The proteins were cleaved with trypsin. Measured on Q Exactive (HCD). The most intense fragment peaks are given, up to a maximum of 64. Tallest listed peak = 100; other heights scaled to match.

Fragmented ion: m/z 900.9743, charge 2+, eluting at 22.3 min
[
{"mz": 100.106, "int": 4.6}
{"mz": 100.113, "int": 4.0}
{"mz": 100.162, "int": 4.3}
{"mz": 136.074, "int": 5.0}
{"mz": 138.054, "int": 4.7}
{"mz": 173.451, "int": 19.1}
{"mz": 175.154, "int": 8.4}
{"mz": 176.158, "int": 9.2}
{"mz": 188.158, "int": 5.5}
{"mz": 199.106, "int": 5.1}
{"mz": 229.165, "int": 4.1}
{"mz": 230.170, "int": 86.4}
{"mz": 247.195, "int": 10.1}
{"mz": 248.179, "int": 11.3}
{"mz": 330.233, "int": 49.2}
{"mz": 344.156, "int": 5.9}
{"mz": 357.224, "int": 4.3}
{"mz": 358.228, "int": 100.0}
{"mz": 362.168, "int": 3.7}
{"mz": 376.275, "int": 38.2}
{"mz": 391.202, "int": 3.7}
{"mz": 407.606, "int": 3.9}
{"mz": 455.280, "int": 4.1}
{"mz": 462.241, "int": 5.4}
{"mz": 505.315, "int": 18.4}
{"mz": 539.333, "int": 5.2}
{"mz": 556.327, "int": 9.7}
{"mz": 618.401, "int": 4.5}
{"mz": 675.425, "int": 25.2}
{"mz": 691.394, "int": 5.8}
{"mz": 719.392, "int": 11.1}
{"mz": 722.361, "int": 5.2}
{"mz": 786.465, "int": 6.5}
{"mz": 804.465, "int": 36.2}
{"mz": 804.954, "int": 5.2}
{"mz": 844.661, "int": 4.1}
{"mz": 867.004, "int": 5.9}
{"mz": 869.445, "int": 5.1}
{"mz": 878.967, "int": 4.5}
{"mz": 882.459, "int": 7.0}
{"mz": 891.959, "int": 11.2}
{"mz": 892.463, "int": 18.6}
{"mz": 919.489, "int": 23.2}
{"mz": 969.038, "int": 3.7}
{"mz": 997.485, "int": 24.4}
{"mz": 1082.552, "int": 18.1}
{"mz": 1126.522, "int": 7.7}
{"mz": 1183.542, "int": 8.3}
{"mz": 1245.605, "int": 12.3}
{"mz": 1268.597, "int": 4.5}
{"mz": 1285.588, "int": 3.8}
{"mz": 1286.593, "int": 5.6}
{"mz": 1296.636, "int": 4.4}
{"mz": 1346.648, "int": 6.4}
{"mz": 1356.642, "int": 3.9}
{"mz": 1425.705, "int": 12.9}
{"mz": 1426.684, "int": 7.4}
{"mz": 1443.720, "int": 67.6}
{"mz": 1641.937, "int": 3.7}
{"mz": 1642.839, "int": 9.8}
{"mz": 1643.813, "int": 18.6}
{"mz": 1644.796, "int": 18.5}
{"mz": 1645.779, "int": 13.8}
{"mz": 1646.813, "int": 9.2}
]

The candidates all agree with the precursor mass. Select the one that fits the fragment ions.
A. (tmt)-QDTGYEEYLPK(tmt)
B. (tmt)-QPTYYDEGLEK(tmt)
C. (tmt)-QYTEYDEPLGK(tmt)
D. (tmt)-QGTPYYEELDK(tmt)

(tmt)-QPTYYDEGLEK(tmt), listed as B.

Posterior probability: 99%
Assignments:
- 358.228: b1
- 230.170: cleaved tag
- 1443.720: y10
- 330.233: a1
- 376.275: y1
- 804.465: y5
- 675.425: y4
- 997.485: b6
- 919.489: y6
- 892.463: parent-NH3²⁺
- 505.315: y2
- 1082.552: y7
- 1425.705: y10-H2O
- 1245.605: y8
- 891.959: parent-H2O²⁺
- 719.392: b4
- 556.327: b3
- 1183.542: b8
- 1126.522: b7
- 1426.684: y10-NH3
- 882.459: b5
- 691.394: a4
- 722.361: y10²⁺
- 199.106: PT internal
- 136.074: immonium Y
- 618.401: y3
- 1296.636: b9
- 455.280: b2
- 362.168: PTY internal